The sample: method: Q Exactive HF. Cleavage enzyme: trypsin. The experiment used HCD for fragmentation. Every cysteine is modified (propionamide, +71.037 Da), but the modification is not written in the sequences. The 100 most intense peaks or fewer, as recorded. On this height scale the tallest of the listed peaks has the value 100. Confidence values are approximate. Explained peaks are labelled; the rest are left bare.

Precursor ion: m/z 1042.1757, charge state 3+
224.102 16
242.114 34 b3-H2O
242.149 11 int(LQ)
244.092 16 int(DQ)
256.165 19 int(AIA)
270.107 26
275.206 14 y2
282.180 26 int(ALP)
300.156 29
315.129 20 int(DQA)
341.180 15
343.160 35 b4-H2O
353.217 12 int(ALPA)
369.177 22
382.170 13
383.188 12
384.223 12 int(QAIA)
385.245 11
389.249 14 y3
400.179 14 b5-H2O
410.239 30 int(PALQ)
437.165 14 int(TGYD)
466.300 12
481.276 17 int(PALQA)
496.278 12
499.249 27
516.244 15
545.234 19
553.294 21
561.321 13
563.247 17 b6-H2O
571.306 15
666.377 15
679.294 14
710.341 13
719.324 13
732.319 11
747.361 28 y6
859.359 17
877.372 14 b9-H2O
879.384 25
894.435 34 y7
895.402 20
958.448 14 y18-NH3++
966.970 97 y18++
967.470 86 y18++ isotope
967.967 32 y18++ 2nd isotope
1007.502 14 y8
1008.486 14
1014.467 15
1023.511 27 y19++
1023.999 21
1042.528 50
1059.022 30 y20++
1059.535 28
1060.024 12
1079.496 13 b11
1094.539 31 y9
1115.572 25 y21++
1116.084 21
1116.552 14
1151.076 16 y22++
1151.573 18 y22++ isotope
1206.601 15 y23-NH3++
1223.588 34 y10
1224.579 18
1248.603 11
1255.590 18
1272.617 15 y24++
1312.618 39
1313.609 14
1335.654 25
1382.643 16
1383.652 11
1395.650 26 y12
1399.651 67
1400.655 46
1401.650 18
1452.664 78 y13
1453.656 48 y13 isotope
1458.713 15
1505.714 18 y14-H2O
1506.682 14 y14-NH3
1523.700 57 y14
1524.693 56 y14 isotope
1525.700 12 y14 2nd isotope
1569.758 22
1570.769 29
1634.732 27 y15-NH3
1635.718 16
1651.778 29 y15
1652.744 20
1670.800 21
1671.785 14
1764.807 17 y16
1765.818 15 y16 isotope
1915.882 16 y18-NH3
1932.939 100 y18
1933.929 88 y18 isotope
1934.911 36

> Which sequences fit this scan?
GTTTGYDQAIALPALQAGGDESLFNEN[Deamidated]NKK
Reliability: good
Other possibilities: GTTTGYDQAIALPALQAGGDESLFNENN[Deamidated]KK - speculative
The doubt is over which residue is modified.

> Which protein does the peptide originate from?
Uncharacterized protein (PANT1444_LOCUS10839, A0A7S0EMT2, Phaeocystis antarctica), residues 240 to 269.

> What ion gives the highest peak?
m/z 1932.939 is assigned as y18, that is, the last 18 residues (PALQAGGDESLFNENNKK), charge 1+.

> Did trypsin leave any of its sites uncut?
The sequence shows 1: after K29.

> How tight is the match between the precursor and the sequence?
The calculated m/z is 1042.1738, so the error is +1.8 ppm.